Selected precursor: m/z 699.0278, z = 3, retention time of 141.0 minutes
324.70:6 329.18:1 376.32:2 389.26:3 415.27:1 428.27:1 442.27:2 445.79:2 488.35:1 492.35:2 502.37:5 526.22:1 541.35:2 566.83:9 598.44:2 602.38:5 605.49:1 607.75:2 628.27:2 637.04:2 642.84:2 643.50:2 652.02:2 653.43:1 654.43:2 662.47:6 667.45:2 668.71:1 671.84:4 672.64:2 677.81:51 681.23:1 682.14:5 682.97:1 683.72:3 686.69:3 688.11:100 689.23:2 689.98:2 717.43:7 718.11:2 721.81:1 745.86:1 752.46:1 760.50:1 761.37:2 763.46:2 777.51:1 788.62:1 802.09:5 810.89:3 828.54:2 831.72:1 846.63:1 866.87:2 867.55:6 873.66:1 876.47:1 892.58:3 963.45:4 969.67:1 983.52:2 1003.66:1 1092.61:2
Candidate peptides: {"(tmt)-RFDEILEAS(fo)DGIM(ox)VAR": "leaning"}
Precursor neutral mass: 2094.062 Da
Assignments:
b5++: 445.79
y4: 492.35
b6++: 502.37
b7++: 566.83
b8++: 602.38
y6: 662.47
b10++: 717.43
y8: 892.58
y9: 963.45
y10: 1092.61

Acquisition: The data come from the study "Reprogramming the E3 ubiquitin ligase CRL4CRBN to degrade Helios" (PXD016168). The specimen is from Homo sapiens. The study develops small-molecule molecular glues that reprogram the CRL4-CRBN E3 ligase to degrade the Treg transcription factor Helios. Global proteomics in Jurkat cells treated with DMSO (triplicate) or 1 µM of compound ALV1 or ALV2 for 4 hours assesses degradation selectivity, with all conditions multiplexed in one TMT 11-plex pool analysed as 24 fractions. Sample conditions: run type: fraction series; strain: Jurkat; material: cells; health: T-cell acute lymphoblastic leukemia cell line; time: 4 hours; tmt channels: vehicle (DMSO) x3, ALV1 1 µM, ALV2 1 µM; fraction: 12. The digesting enzyme was trypsin. The measurements used Orbitrap Fusion Lumos as the mass spectrometer and CID for fragmentation. Fragment masses are of low resolution, good to about 0.5 m/z.